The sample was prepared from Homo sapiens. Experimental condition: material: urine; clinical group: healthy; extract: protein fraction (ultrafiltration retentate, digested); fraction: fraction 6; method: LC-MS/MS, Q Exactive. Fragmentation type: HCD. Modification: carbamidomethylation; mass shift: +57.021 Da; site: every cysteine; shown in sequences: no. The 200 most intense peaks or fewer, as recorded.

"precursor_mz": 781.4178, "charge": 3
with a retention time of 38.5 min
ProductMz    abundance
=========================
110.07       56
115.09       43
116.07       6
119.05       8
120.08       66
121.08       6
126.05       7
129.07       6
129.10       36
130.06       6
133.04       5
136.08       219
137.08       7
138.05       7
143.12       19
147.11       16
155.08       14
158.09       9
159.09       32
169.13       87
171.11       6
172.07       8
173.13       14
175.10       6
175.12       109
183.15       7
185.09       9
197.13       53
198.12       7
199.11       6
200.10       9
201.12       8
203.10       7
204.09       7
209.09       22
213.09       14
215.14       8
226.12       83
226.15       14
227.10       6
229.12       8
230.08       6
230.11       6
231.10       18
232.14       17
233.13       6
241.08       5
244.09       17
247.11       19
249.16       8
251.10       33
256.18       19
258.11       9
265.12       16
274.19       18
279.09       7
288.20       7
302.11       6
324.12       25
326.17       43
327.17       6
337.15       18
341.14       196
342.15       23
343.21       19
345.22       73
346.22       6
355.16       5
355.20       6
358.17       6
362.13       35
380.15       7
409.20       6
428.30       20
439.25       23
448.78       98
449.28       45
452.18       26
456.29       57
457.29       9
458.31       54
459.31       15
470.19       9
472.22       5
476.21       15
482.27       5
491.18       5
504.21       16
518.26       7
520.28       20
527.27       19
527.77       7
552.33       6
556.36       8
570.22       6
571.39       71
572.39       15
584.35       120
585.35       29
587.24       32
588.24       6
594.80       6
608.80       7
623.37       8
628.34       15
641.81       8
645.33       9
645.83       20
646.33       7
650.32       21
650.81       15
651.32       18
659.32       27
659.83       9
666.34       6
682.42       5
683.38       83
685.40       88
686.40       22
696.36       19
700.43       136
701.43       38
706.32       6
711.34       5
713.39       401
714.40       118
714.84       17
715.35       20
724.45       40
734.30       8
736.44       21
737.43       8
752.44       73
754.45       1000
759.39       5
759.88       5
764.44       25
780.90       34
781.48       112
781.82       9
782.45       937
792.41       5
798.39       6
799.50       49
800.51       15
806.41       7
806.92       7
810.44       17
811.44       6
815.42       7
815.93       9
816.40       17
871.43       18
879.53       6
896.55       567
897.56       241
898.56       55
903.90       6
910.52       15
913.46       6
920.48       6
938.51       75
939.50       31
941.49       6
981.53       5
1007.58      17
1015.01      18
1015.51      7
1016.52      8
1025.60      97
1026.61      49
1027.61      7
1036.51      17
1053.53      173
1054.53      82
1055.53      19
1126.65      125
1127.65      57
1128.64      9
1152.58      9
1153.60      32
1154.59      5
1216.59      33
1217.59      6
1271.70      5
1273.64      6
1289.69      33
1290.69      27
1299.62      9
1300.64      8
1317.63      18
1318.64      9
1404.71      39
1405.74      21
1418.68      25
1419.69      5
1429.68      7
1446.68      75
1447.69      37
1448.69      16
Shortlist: {"RVSIQEPQDYTEPVELLAVR": "99%"}
Modified residues: none
Chemical formula: C103H168N28O34
Calculated mass: 2341.2278 Da
Explained intensity: 71%
Species: Homo sapiens
Precursor neutral mass: 2341.232 Da
Stretches of unproven order: R1-V2
Identified fragments: 120.08 -> b2-NH3²⁺, 136.08 -> imm Y, 137.08 -> imm Y+i, 143.12 -> int(AV-CO), 158.09 -> y1-NH3, 169.13 -> int(PV-CO), 171.11 -> int(AV), 173.13 -> int(SI-CO), 175.12 -> y1, 197.13 -> int(PV), 198.12 -> int(PQ-CO), 199.11 -> int(EP-CO), 201.12 -> int(SI), 203.10 -> int(TE-CO), 209.09 -> int(EP-H2O), 213.09 -> int(TE-H2O), 226.12 -> int(PQ), 227.10 -> int(EP), 229.12 -> int(VE), 230.11 -> int(QE-CO), 231.10 -> int(TE), 244.09 -> int(QD), 247.11 -> int(YT-H2O), 251.10 -> int(DY-CO), 256.18 -> b2, 258.11 -> int(QE), 265.12 -> int(YT), 274.19 -> y2, 279.09 -> int(DY), 326.17 -> int(EPV), 327.17 -> int(EPV)+i, 341.14 -> int(PQD), 342.15 -> int(PQD)+i, 343.21 -> b3, 345.22 -> y3, 346.22 -> y3+i, 362.13 -> int(DYT-H2O), 380.15 -> int(DYT), 428.30 -> a4, 439.25 -> int(PVEL), 448.78 -> y8²⁺, 449.28 -> y8²⁺+i, 456.29 -> b4, 457.29 -> b4+i, 458.31 -> y4, 459.31 -> y4+i, 470.19 -> int(EPQD), 504.21 -> int(PQDY), 518.26 -> b9-H2O²⁺, 527.27 -> b9²⁺, 527.77 -> b9²⁺+i, 552.33 -> int(PVELL), 556.36 -> a5, 571.39 -> y5, 572.39 -> y5+i, 584.35 -> b5, 585.35 -> b5+i, 608.80 -> b10²⁺, 623.37 -> int(PVELLA), 650.32 -> b11-H2O²⁺, 659.32 -> b11²⁺, 659.83 -> b11²⁺+i, 682.42 -> y6-H2O, 685.40 -> a6, 686.40 -> a6+i, 696.36 -> b6-NH3, 700.43 -> y6, 701.43 -> y6+i, 713.39 -> b6, 714.40 -> b6+i, 714.84 -> b12-H2O²⁺, 734.30 -> int(PQDYTE), 782.45 -> a7, 799.50 -> y7, 800.51 -> y7+i, 810.44 -> b7, 871.43 -> y15-NH3²⁺, 879.53 -> y8-NH3, 896.55 -> y8, 897.56 -> y8+i, 898.56 -> y8+2i, 938.51 -> b8, 939.50 -> b8+i, 1007.58 -> y9-H2O, 1025.60 -> y9, 1026.61 -> y9+i, 1027.61 -> y9+2i, 1036.51 -> b9-NH3, 1053.53 -> b9, 1054.53 -> b9+i, 1055.53 -> b9+2i, 1126.65 -> y10, 1127.65 -> y10+i, 1128.64 -> y10+2i, 1216.59 -> b10, 1217.59 -> b10+i, 1271.70 -> y11-H2O, 1289.69 -> y11, 1290.69 -> y11+i, 1299.62 -> b11-H2O, 1317.63 -> b11, 1318.64 -> b11+i, 1418.68 -> a12, 1419.69 -> a12+i, 1446.68 -> b12, 1447.69 -> b12+i, 1448.69 -> b12+2i